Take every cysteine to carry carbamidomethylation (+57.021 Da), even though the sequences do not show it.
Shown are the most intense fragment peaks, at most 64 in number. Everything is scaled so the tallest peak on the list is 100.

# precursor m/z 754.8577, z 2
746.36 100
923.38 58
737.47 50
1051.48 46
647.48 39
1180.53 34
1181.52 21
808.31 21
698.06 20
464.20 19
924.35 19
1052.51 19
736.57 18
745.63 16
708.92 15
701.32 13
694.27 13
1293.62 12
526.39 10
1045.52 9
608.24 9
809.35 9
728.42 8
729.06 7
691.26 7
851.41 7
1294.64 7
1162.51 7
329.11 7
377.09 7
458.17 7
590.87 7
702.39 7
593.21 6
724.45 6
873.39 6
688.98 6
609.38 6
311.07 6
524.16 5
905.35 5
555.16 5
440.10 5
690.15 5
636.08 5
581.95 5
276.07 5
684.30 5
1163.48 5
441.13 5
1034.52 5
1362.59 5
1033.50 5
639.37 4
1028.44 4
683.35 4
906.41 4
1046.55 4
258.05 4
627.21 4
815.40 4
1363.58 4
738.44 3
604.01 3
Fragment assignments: 276.07 [y2], 377.09 [y3], 464.20 [y4], 593.21 [y5], 694.27 [y6], 808.31 [y7], 923.38 [y8], 1051.48 [y9], 526.39 [y9^2], 1180.53 [y10], 590.87 [y10^2], 1293.62 [y11], 647.48 [y11^2], 698.06 [y12^2], 329.11 [b3], 458.17 [b4], 701.32 [b6], 815.40 [b7], 1045.52 [b9], 1362.59 [b12], 258.05 [y2-18], 905.35 [y8-18], 1033.50 [y9-18], 1034.52 [y9-17], 1162.51 [y10-18], 311.07 [b3-18], 440.10 [b4-18], 683.35 [b6-18], 684.30 [b6-17], 1028.44 [b9-17], 608.24 [b11-18^2], 745.63 [precursor-18^2], 702.39 [b6 isotope], 809.35 [y7 isotope], 924.35 [y8 isotope], 1046.55 [b9 isotope], 1052.51 [y9 isotope], 1181.52 [y10 isotope], 1294.64 [y11 isotope], 1363.58 [b12 isotope]
Proposed sequence: NTLEKDNTESTEK
Reliability: firm
Not ruled out: n/a
Chemical formula: C60H101N17O28
Precursor error: +0.4 ppm
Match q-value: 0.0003
From protein: DNA-directed RNA polymerase subunit beta (rpoB, A0A7W0BZG7)
Position in protein: 219-231
Precursor neutral mass: 1507.701 Da
Order taken from the database: none

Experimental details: Sample source (organism): Thermaerobacillus caldiproteolyticus. The sample: strain: 1A02591; material: culture supernatant (secretome); medium: casein medium (0.3% casein, 0.2% yeast extract, artificial seawater, pH 7.5); time: 12 h growth at 55°C; extract: TCA/acetone precipitated proteins, trypsin digest; genome: JAEILW000000000. Proteins were digested with trypsin. Spectra were recorded on LTQ Orbitrap Elite using CID fragmentation. Fragment tolerance: 0.5 m/z.